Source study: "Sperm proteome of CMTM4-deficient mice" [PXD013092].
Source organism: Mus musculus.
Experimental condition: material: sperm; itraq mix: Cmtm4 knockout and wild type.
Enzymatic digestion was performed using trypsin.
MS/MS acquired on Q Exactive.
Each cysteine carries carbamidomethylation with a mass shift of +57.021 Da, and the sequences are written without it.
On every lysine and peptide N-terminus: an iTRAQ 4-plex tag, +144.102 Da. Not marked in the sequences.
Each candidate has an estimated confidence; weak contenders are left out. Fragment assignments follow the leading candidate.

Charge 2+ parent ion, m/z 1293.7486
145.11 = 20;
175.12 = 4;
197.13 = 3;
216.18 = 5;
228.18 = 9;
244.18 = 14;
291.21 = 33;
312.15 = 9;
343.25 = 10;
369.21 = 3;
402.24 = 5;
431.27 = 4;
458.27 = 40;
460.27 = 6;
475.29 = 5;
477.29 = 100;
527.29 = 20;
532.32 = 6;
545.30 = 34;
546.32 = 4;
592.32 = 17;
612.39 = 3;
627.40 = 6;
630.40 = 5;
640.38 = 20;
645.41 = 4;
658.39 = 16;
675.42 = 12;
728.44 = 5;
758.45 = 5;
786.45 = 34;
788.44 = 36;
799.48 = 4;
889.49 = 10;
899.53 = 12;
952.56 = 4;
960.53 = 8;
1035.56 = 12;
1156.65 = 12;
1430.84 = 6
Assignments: 291.21 = y_1 +K, 477.29 = y_2 +W, 592.32 = y_3 +D, 788.44 = y_5 +PV, 889.49 = y_6 +T, 960.53 = y_7 +A, 1156.65 = y_9 +PV, 244.18 = b_1 +V, 343.25 = b_2 +V, 458.27 = b_3 +D, 545.30 = b_4 +S, 658.39 = b_5 +L, 786.45 = b_6 +Q, 899.53 = b_7 +L, 1430.84 = b_11, 460.27 = y_2-NH3, 527.29 = b_4-H2O, 640.38 = b_5-H2O, 216.18 = a_1, 630.40 = a_5, 758.45 = a_6, 197.13 = int PV, 312.15 = int PVD, 369.21 = int PVAT, 431.27 = int GTK, 532.32 = int TGTK, 145.11 = whole tag
Candidate: VVDSLQLTGTKPVATPVDWK (high, 99%)
Elemental formula: C110[13C]9H196N27[15N]3O33
Cleavages seen: 14 of 19
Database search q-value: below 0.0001
From protein: Peroxiredoxin-6 (Prdx6, O08709)
Species: Mus musculus
Observed mass: 2585.483 Da
Stretches of unproven order: T8-K11, P12-V13, P16-V17